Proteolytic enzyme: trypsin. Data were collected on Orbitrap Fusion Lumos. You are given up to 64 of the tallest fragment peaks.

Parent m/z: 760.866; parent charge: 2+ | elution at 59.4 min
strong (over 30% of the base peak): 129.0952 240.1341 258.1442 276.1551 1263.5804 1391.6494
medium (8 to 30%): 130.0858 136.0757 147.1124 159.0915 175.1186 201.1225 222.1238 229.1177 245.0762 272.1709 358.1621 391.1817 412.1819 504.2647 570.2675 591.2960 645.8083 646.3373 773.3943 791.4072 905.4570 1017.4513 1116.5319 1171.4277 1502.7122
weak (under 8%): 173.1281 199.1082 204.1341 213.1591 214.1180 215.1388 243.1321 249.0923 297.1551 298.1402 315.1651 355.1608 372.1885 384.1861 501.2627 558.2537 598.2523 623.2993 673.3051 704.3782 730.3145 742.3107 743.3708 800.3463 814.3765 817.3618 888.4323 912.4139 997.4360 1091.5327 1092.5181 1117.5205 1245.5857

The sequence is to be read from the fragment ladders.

Precursor at m/z 760.866 and 2+, hence neutral mass 1519.717 Da.

y ladder from the C-terminus, baseline water + proton = 19.018:
y1 147.1124: +128.0946 = K
y2 276.1551: +129.0427 = E
y3 391.1817: +115.0266 = D
y4 504.2647: +113.0830 = L/I
y5 591.2960: +87.0313 = S
y6 704.3782: +113.0822 = L/I
y7 791.4072: +87.0290 = S
y8 905.4570: +114.0498 = N
y9 1091.5327: +186.0757 = W
y11 1263.5804: +172.0477 = a gap that could be D + G
Remaining mass between the last y ion and MH+: 257.14 = a gap that could be E + K, or R + T

The b ions, taken from the N-terminus, build up from a proton (1.007):
b2 258.1442: +257.1369 = a gap that could be E + K, or R + T
b3 315.1651: +57.0209 = G
b? 730.3145: +415.1494 = residues not identified by this step
b? 1017.4513: +287.1368 = a gap that could be M + R, or T + W

Between the cleavages of b 315.1651 and y 1091.5327, by the precursor mass: 115.03 = D

That gives [257.1369 Da]GDWNSLSLDEK; these steps do not settle the rest. Mass does not tell L from I, so L stands for either.

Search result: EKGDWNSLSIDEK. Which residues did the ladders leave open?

- EK: calculated 257.138, observed 257.1369
Peptide mass: 1519.715 Da (calculated).

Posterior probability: 0.99
Peak annotations: 147.1124 is y1 | 276.1551 is y2 | 391.1817 is y3 | 504.2647 is y4 | 591.2960 is y5 | 704.3782 is y6 | 791.4072 is y7 | 905.4570 is y8 | 1091.5327 is y9 | 1263.5804 is y11 | 258.1442 is b2 | 315.1651 is b3 | 730.3145 is b6 | 1017.4513 is b9 | 130.0858 is y1-NH3 | 773.3943 is y7-H2O | 888.4323 is y8-NH3 | 240.1341 is b2-H2O | 297.1551 is b3-H2O | 298.1402 is b3-NH3 | 412.1819 is b4-H2O | 912.4139 is b8-H2O | 173.1281 is SL-CO internal | 201.1225 is SL internal | 229.1177 is ID internal | 245.0762 is DE internal | 358.1621 is IDE internal | 159.0915 is Imm-W